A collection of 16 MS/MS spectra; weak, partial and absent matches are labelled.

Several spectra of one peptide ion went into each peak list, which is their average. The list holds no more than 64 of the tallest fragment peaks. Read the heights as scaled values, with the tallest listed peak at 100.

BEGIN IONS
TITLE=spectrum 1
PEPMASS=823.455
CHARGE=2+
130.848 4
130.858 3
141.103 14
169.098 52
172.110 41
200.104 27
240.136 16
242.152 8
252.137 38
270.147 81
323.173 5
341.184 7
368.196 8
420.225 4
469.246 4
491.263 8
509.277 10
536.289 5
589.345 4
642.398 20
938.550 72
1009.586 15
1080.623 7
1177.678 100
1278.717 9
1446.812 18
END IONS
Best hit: [+57.0215]-AAPATPAAPAQPGLLSR
Certainty: fairly confident, 90%
Source protein: Ribonuclease E (rne, P21513)
Protein's organism: Escherichia coli
Labelled peaks:
| m/z | ion |
|---|---|
| 642.398 | y6 |
| 938.550 | y9 |
| 1009.586 | y10 |
| 1080.623 | y11 |
| 1177.678 | y12 |
| 589.345 | y12²⁺ |
| 1278.717 | y13 |
| 1446.812 | y15 |
| 200.104 | b2 |
| 368.196 | b4 |
| 469.246 | b5 |
| 172.110 | a2 |
| 141.103 | AP-CO internal |
| 169.098 | AP internal |
| 240.136 | APA internal |
| 252.137 | PAT-H2O internal |
| 270.147 | PAT internal |
| 341.184 | APAT internal |
| 509.277 | PATPAA internal |
| 536.289 | PAAPAQ internal |

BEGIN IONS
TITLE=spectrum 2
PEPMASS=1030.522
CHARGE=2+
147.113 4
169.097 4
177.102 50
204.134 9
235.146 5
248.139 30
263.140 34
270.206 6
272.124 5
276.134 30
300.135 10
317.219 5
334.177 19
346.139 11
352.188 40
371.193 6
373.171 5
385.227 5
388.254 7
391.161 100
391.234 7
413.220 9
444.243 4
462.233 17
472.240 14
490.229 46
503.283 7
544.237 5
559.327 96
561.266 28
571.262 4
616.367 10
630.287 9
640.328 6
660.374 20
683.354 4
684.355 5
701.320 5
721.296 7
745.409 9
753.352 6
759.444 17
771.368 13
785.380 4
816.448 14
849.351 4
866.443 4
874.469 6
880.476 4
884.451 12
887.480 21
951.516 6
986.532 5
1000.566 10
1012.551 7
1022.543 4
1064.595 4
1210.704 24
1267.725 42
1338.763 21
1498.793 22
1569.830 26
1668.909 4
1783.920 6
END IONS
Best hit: [+58.0055]-FADVAC[+57.0215]AGPLLAAELDALGK
Certainty: confident, 99%
Source protein: Phosphoglycerate kinase (pgk, P0A799)
Protein's organism: Escherichia coli
Labelled peaks:
| m/z | ion |
|---|---|
| 147.113 | y1 |
| 204.134 | y2 |
| 317.219 | y3 |
| 388.254 | y4 |
| 503.283 | y5 |
| 616.367 | y6 |
| 745.409 | y7 |
| 816.448 | y8 |
| 887.480 | y9 |
| 1000.566 | y10 |
| 1210.704 | y12 |
| 1267.725 | y13 |
| 1338.763 | y14 |
| 1498.793 | y15 |
| 1569.830 | y16 |
| 1668.909 | y17 |
| 1783.920 | y18 |
| 544.237 | b5-H2O |
| 272.124 | AAE internal |

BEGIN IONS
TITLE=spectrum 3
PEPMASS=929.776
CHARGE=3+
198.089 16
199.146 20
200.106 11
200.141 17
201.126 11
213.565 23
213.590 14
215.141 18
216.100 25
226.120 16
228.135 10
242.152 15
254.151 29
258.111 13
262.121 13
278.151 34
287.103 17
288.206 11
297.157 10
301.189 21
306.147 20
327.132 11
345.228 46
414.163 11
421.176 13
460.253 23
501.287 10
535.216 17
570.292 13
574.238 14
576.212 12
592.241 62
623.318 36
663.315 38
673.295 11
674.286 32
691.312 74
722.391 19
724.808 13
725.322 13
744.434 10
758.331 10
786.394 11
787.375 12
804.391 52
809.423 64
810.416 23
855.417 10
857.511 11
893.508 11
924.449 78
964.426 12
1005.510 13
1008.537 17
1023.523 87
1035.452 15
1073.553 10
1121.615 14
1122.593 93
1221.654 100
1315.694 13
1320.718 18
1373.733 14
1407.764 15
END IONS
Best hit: [+58.0055]-TFDNGVIC[+57.0215]ASEQSVVVVDSVYDAVR
Certainty: fairly confident, 90%
Source protein: Bifunctional aldehyde-alcohol dehydrogenase AdhE (adhE, P0A9Q7)
Protein's organism: Escherichia coli
Labelled peaks:
| m/z | ion |
|---|---|
| 345.228 | y3 |
| 460.253 | y4 |
| 623.318 | y5 |
| 722.391 | y6 |
| 809.423 | y7 |
| 924.449 | y8 |
| 1023.523 | y9 |
| 1122.593 | y10 |
| 1221.654 | y11 |
| 1320.718 | y12 |
| 1407.764 | y13 |
| 1005.510 | y9-H2O |
| 674.286 | b6-H2O |
| 787.375 | b7-H2O |
| 198.089 | QS-H2O internal |
| 199.146 | VV internal |
| 216.100 | QS internal |
| 258.111 | EQ internal |
| 287.103 | DNG internal |
| 810.416 | y7 isotope |

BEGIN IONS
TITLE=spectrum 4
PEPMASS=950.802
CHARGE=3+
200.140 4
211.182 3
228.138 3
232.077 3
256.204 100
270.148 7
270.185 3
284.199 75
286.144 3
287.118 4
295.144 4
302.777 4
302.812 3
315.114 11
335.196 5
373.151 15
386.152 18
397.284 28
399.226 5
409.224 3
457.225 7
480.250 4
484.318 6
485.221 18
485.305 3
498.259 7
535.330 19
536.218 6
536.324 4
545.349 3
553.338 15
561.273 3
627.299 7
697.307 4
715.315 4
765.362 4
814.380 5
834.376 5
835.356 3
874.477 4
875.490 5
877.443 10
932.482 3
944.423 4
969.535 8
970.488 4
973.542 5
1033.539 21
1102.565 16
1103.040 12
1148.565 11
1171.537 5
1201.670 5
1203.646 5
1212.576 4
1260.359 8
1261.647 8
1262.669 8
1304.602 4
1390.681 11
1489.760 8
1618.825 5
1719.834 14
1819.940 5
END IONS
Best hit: ILLSSM[+15.9949]PGC[+43.0058]AVTEVEIDGVLHEYSTK
Certainty: fairly confident, 90%
Source protein: DNA-directed RNA polymerase subunit alpha (rpoA, P0A7Z4)
Protein's organism: Escherichia coli
Labelled peaks:
| m/z | ion |
|---|---|
| 335.196 | y3 |
| 498.259 | y4 |
| 627.299 | y5 |
| 877.443 | y7 |
| 1033.539 | y9 |
| 1148.565 | y10 |
| 1261.647 | y11 |
| 1390.681 | y12 |
| 1489.760 | y13 |
| 1618.825 | y14 |
| 1719.834 | y15 |
| 1212.576 | y22²⁺ |
| 480.250 | y4-H2O |
| 1262.669 | y11 isotope |

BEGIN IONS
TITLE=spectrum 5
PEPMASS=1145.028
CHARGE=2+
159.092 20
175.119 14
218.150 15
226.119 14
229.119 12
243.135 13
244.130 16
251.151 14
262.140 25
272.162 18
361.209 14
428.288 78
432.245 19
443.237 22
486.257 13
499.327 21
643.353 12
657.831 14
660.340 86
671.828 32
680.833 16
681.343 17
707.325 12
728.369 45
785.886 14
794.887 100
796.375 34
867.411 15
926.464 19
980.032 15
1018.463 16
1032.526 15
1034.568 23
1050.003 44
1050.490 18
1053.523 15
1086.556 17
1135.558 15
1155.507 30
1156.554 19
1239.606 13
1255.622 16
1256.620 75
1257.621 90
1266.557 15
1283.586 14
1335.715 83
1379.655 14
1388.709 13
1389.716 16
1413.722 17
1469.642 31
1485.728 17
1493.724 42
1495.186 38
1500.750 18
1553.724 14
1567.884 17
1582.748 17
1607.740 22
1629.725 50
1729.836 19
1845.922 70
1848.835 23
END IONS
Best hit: ITESEFLWQHNQ[+0.9840]DPMAVDK
Certainty: leaning, 70%
Other contenders: ITESEFLWQHN[+0.9840]QDPMAVDK [doubtful, 30%]
Too few site-determining ions to place the modification firmly.
Source protein: Transaldolase B (talB, P0A870)
Protein's organism: Escherichia coli
Labelled peaks (first sequence):
| m/z | ion |
|---|---|
| 262.140 | y2 |
| 361.209 | y3 |
| 432.245 | y4 |
| 660.340 | y6 |
| 1018.463 | y9 |
| 1155.507 | y10 |
| 1283.586 | y11 |
| 1469.642 | y12 |
| 1582.748 | y13 |
| 1729.836 | y14 |
| 707.325 | b6 |
| 1629.725 | b13 |
| 244.130 | y2-H2O |
| 1266.557 | y11-NH3 |
| 159.092 | immonium W |

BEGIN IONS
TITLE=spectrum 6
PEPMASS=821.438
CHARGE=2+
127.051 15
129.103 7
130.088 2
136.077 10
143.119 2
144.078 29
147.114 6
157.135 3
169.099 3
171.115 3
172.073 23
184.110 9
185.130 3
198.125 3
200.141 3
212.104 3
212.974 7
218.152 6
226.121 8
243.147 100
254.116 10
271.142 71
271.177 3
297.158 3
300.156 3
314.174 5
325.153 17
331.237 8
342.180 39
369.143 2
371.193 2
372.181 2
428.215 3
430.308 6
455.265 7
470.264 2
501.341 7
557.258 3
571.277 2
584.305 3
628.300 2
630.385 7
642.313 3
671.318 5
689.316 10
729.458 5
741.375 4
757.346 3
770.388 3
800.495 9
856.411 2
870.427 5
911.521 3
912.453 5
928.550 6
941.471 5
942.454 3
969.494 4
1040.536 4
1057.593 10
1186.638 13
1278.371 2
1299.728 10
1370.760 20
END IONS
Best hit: [+58.0055]-NVALEEQAVEAVLAK
Certainty: confident, 99%
Source protein: Trigger factor (tig, P0A850)
Protein's organism: Escherichia coli
Labelled peaks:
| m/z | ion |
|---|---|
| 147.114 | y1 |
| 218.152 | y2 |
| 331.237 | y3 |
| 430.308 | y4 |
| 501.341 | y5 |
| 630.385 | y6 |
| 729.458 | y7 |
| 800.495 | y8 |
| 928.550 | y9 |
| 1057.593 | y10 |
| 1186.638 | y11 |
| 1299.728 | y12 |
| 1370.760 | y13 |
| 129.103 | y1-H2O |
| 130.088 | y1-NH3 |
| 200.141 | y2-H2O |
| 911.521 | y9-NH3 |
| 254.116 | b2-H2O |
| 325.153 | b3-H2O |
| 300.156 | AVE internal |
| 314.174 | ALE internal |
| 371.193 | AVEA internal |
| 372.181 | LEE internal |
| 428.215 | EQAV internal |

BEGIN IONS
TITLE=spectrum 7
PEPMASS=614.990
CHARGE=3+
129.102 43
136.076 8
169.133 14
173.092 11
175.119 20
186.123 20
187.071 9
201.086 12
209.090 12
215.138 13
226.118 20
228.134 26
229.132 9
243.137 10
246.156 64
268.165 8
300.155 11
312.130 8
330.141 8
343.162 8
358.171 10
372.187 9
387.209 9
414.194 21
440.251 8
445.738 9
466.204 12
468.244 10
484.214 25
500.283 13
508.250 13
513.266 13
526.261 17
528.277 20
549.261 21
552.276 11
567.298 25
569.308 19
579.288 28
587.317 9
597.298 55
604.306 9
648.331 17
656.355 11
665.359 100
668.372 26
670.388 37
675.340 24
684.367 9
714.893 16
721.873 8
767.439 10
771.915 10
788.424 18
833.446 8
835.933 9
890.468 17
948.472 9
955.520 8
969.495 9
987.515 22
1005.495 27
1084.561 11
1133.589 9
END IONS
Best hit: ADLNVPVK[+58.0055]DGKVTSDAR
Certainty: confident, 99%
Source protein: Phosphoglycerate kinase (pgk, P0A799)
Protein's organism: Escherichia coli
Labelled peaks:
| m/z | ion |
|---|---|
| 175.119 | y1 |
| 246.156 | y2 |
| 549.261 | y5 |
| 648.331 | y6 |
| 833.446 | y8 |
| 948.472 | y9 |
| 187.071 | b2 |
| 300.155 | b3 |
| 414.194 | b4 |
| 513.266 | b5 |
| 229.132 | y2-NH3 |

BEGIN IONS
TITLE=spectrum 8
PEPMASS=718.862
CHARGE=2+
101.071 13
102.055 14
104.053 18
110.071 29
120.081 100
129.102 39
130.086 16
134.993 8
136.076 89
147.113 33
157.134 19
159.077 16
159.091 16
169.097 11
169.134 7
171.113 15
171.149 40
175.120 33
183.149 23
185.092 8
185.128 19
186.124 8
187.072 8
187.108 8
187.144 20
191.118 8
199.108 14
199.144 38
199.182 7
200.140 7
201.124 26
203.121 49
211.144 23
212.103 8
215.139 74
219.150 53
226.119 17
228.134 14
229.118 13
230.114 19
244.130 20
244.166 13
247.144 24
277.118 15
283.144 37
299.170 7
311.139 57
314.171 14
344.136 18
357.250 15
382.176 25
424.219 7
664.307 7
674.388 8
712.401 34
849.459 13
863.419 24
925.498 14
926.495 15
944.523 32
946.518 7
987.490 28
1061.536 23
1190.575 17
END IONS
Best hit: VFEDSNAWSLLR
Certainty: fairly confident, 90%
Source protein: Glycogen synthase (glgA, P0A6U8)
Protein's organism: Escherichia coli
Labelled peaks:
| m/z | ion |
|---|---|
| 175.120 | y1 |
| 674.388 | y5 |
| 946.518 | y8 |
| 1061.536 | y9 |
| 1190.575 | y10 |
| 247.144 | b2 |
| 219.150 | a2 |
| 102.055 | immonium E |
| 120.081 | immonium F |
| 159.091 | immonium W |

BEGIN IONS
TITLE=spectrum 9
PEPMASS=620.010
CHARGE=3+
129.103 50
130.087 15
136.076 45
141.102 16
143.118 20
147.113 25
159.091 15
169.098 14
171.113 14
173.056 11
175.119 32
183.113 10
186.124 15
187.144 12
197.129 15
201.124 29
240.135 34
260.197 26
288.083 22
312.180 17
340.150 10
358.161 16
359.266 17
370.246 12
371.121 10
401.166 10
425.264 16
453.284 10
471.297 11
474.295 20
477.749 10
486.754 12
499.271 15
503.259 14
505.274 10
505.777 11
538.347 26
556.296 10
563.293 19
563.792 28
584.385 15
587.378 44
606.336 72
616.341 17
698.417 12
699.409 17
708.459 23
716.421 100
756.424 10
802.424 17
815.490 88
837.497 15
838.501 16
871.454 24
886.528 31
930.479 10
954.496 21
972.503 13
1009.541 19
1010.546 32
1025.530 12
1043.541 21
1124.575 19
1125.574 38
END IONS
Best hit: AK[+58.0055]LTLNGDTAVELDVLK
Certainty: confident, 99%
Source protein: Citrate synthase (gltA, P0ABH7)
Protein's organism: Escherichia coli
Labelled peaks:
| m/z | ion |
|---|---|
| 147.113 | y1 |
| 260.197 | y2 |
| 359.266 | y3 |
| 474.295 | y4 |
| 587.378 | y5 |
| 716.421 | y6 |
| 815.490 | y7 |
| 886.528 | y8 |
| 699.409 | b6 |
| 756.424 | b7 |
| 871.454 | b8 |
| 972.503 | b9 |
| 486.754 | b9²⁺ |
| 1043.541 | b10 |
| 129.103 | y1-H2O |
| 130.087 | y1-NH3 |
| 698.417 | y6-H2O |
| 240.135 | b2-H2O |
| 954.496 | b9-H2O |
| 477.749 | b9-H2O²⁺ |
| 1025.530 | b10-H2O |
| 1125.574 | b11-NH3 |
| 563.293 | b11-NH3²⁺ |
| 143.118 | AV-CO internal |
| 171.113 | AV internal |
| 173.056 | GD internal |
| 340.150 | ELD-H2O internal |
| 358.161 | ELD internal |

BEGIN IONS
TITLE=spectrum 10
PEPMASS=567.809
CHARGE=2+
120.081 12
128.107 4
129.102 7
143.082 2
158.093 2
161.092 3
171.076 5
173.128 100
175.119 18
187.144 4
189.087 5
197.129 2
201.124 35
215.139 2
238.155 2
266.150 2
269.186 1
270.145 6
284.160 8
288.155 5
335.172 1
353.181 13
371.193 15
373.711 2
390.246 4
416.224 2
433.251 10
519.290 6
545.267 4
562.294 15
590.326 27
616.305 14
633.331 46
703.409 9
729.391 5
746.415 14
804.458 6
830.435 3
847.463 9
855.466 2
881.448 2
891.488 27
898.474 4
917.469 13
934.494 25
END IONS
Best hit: SISTIAESK[+43.0058]R
Certainty: confident, 99%
Source protein: Glutamate decarboxylase beta (gadB, P69910)
Protein's organism: Escherichia coli
Labelled peaks:
| m/z | ion |
|---|---|
| 175.119 | y1 |
| 433.251 | y3 |
| 562.294 | y4 |
| 633.331 | y5 |
| 746.415 | y6 |
| 373.711 | y6²⁺ |
| 847.463 | y7 |
| 934.494 | y8 |
| 201.124 | b2 |
| 288.155 | b3 |
| 158.093 | y1-NH3 |
| 416.224 | y3-NH3 |
| 545.267 | y4-NH3 |
| 616.305 | y5-NH3 |
| 729.391 | y6-NH3 |
| 830.435 | y7-NH3 |
| 917.469 | y8-NH3 |
| 270.145 | b3-H2O |
| 371.193 | b4-H2O |
| 173.128 | a2 |
| 161.092 | ST-CO internal |
| 171.076 | ST-H2O internal |
| 187.144 | TI-CO internal |
| 189.087 | ST internal |
| 197.129 | TI-H2O internal |
| 215.139 | TI internal |

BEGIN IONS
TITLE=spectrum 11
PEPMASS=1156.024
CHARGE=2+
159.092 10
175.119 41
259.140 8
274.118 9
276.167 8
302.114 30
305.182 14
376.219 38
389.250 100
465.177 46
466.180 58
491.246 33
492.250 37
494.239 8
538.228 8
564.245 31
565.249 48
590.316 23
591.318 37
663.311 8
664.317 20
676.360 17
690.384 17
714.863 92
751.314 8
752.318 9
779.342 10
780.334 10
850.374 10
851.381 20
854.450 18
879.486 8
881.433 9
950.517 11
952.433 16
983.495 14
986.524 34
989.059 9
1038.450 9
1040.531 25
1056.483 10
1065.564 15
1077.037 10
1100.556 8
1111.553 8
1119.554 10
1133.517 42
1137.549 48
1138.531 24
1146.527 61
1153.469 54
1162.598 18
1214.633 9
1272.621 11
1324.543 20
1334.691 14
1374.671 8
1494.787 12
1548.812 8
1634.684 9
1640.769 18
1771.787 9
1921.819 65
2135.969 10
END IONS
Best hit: FTSWMGGDRDGNPN[+0.9840]VTADITR
Certainty: leaning, 65%
Other contenders: FTSWMGGDRDGN[+0.9840]PNVTADITR [doubtful, 20%]
Too few site-determining ions to place the modification firmly.
Source protein: Phosphoenolpyruvate carboxylase (ppc, P00864)
Protein's organism: Escherichia coli
Labelled peaks (first sequence):
| m/z | ion |
|---|---|
| 175.119 | y1 |
| 276.167 | y2 |
| 389.250 | y3 |
| 676.360 | y6 |
| 1038.450 | b9 |
| 1153.469 | b10 |
| 1324.543 | b12 |
| 259.140 | y2-NH3 |
| 1640.769 | y16-H2O |
| 1771.787 | y17-H2O |
| 159.092 | immonium W |

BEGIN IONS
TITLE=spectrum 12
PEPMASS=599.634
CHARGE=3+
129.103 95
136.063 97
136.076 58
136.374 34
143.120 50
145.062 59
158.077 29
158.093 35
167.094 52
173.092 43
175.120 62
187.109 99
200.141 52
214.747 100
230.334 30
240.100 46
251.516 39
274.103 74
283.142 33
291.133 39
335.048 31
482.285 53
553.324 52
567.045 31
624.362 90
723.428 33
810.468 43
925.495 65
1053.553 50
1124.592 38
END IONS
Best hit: SGEQTAVAQDSVAAH[+57.0215]LR
Certainty: confident, 99%
Source protein: Histidine--tRNA ligase (hisS, P60906)
Protein's organism: Escherichia coli
Labelled peaks:
| m/z | ion |
|---|---|
| 175.120 | y1 |
| 482.285 | y3 |
| 553.324 | y4 |
| 624.362 | y5 |
| 723.428 | y6 |
| 810.468 | y7 |
| 925.495 | y8 |
| 1053.553 | y9 |
| 1124.592 | y10 |
| 145.062 | b2 |
| 274.103 | b3 |
| 158.093 | y1-NH3 |
| 173.092 | TA internal |
| 187.109 | SV internal |

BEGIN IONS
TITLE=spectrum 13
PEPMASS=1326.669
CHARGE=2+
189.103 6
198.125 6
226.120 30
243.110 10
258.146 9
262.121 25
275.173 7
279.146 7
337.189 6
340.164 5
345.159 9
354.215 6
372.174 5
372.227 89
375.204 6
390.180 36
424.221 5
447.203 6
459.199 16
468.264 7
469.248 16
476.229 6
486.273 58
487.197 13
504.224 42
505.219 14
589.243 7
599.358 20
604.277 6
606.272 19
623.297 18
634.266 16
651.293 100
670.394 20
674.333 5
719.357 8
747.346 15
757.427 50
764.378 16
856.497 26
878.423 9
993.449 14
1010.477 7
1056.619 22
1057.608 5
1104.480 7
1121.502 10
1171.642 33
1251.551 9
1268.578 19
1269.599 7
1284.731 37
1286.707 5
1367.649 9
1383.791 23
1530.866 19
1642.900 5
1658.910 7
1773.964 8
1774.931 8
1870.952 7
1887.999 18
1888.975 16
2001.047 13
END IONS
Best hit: [+58.0055]-FGQNFLNDQFVIDSIVSAINPQK
Certainty: confident, 99%
Source protein: Ribosomal RNA small subunit methyltransferase A (rsmA, P06992)
Protein's organism: Escherichia coli
Labelled peaks:
| m/z | ion |
|---|---|
| 275.173 | y2 |
| 372.227 | y3 |
| 486.273 | y4 |
| 599.358 | y5 |
| 670.394 | y6 |
| 757.427 | y7 |
| 856.497 | y8 |
| 1056.619 | y10 |
| 1171.642 | y11 |
| 1284.731 | y12 |
| 1383.791 | y13 |
| 1530.866 | y14 |
| 1658.910 | y15 |
| 1773.964 | y16 |
| 1887.999 | y17 |
| 258.146 | y2-NH3 |
| 354.215 | y3-H2O |
| 468.264 | y4-H2O |
| 469.248 | y4-NH3 |
| 1870.952 | y17-NH3 |
| 487.197 | b4-H2O |
| 634.266 | b5-H2O |
| 747.346 | b6-H2O |
| 1104.480 | b9-H2O |
| 1251.551 | b10-H2O |
| 198.125 | PQ-CO internal |
| 226.120 | PQ internal |
| 243.110 | QN internal |
| 262.121 | NF internal |
| 340.164 | NPQ internal |
| 375.204 | NFL internal |
| 390.180 | QNF internal |
| 447.203 | GQNF internal |
| 1057.608 | y10 isotope |
| 1888.975 | y17 isotope |

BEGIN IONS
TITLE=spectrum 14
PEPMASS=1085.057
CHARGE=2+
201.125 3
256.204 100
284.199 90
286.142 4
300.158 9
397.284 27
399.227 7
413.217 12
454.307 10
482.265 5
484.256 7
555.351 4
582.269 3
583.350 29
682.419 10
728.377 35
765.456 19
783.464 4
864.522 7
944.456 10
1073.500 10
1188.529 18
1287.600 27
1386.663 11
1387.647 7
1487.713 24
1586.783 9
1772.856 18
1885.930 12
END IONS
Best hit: [+57.0215]-ILIGEVTVVDESEPFAHEK
Certainty: confident, 99%
Source protein: Bifunctional aldehyde-alcohol dehydrogenase AdhE (adhE, P0A9Q7)
Protein's organism: Escherichia coli
Labelled peaks:
| m/z | ion |
|---|---|
| 413.217 | y3 |
| 484.256 | y4 |
| 728.377 | y6 |
| 944.456 | y8 |
| 1073.500 | y9 |
| 1188.529 | y10 |
| 1287.600 | y11 |
| 1386.663 | y12 |
| 1487.713 | y13 |
| 1586.783 | y14 |
| 1772.856 | y16 |
| 1885.930 | y17 |
| 284.199 | b2 |
| 397.284 | b3 |
| 454.307 | b4 |
| 583.350 | b5 |
| 682.419 | b6 |
| 783.464 | b7 |
| 765.456 | b7-H2O |
| 864.522 | b8-H2O |
| 256.204 | a2 |
| 555.351 | a5 |
| 201.125 | VT internal |
| 286.142 | GEV internal |
| 300.158 | IGE internal |
| 399.227 | IGEV internal |
| 582.269 | PFAHE internal |
| 1387.647 | y12 isotope |

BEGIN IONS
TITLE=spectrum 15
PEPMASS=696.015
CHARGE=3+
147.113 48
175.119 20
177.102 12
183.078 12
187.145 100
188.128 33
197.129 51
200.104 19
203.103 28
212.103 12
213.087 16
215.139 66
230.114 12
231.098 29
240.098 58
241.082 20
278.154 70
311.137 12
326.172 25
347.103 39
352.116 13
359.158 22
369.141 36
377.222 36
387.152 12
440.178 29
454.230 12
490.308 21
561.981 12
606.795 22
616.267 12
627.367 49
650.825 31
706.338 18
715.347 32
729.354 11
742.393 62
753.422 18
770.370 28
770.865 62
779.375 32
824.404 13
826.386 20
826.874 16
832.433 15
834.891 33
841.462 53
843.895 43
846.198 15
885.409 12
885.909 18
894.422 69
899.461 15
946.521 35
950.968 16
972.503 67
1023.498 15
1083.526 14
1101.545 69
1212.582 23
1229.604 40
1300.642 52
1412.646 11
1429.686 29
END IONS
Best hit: GKITEQEAQEMVDHLVMK
Certainty: confident, 99%
Source protein: Formate acetyltransferase 1 (pflB, P09373)
Protein's organism: Escherichia coli
Labelled peaks:
| m/z | ion |
|---|---|
| 147.113 | y1 |
| 278.154 | y2 |
| 377.222 | y3 |
| 490.308 | y4 |
| 627.367 | y5 |
| 742.393 | y6 |
| 841.462 | y7 |
| 972.503 | y8 |
| 1101.545 | y9 |
| 1229.604 | y10 |
| 1300.642 | y11 |
| 650.825 | y11²⁺ |
| 1429.686 | y12 |
| 715.347 | y12²⁺ |
| 779.375 | y13²⁺ |
| 843.895 | y14²⁺ |
| 894.422 | y15²⁺ |
| 950.968 | y16²⁺ |
| 1083.526 | y9-H2O |
| 1212.582 | y10-NH3 |
| 606.795 | y10-NH3²⁺ |
| 1412.646 | y12-NH3 |
| 706.338 | y12-H2O²⁺ |
| 770.370 | y13-H2O²⁺ |
| 770.865 | y13-NH3²⁺ |
| 834.891 | y14-H2O²⁺ |
| 885.409 | y15-H2O²⁺ |
| 885.909 | y15-NH3²⁺ |
| 187.145 | IT-CO internal |
| 197.129 | IT-H2O internal |
| 200.104 | AQ internal |
| 203.103 | TE-CO internal |
| 213.087 | TE-H2O internal |
| 215.139 | IT internal |
| 231.098 | TE internal |
| 359.158 | TEQ internal |
| 369.141 | EQE-H2O internal |
| 387.152 | EQE internal |

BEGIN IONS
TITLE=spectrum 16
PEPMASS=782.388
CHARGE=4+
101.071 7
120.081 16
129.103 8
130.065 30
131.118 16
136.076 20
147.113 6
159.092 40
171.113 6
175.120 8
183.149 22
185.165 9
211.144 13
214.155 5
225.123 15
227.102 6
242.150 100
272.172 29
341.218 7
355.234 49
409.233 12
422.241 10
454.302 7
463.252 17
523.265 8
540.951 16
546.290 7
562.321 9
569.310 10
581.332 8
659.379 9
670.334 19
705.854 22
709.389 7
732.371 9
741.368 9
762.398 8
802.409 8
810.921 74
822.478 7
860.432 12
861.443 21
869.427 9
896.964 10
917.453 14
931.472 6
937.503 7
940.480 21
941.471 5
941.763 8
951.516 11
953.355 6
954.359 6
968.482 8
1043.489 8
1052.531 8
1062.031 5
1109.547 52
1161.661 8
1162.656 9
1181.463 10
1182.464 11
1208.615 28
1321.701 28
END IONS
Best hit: TPPAGVFY[+43.0058]QGWSATPIANGSLGHDIHHPR
Certainty: confident, 99%
Labelled peaks:
| m/z | ion |
|---|---|
| 175.120 | y1 |
| 272.172 | y2 |
| 409.233 | y3 |
| 546.290 | y4 |
| 659.379 | y5 |
| 968.482 | y8 |
| 705.854 | y13²⁺ |
| 762.398 | y14²⁺ |
| 810.921 | y15²⁺ |
| 540.951 | y15³⁺ |
| 861.443 | y16²⁺ |
| 896.964 | y17²⁺ |
| 940.480 | y18²⁺ |
| 1062.031 | y20²⁺ |
| 802.409 | y15-NH3²⁺ |
| 931.472 | y18-H2O²⁺ |
| 1043.489 | b10-H2O |
| 171.113 | a2 |
| 183.149 | PI-CO internal |
| 211.144 | PI internal |
| 422.241 | PPAGV internal |
| 569.310 | PPAGVF internal |
| 101.071 | immonium Q |
| 120.081 | immonium F |
| 136.076 | immonium Y |
| 159.092 | immonium W |

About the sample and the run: This sample is of Escherichia coli origin. Fragmentation type: HCD.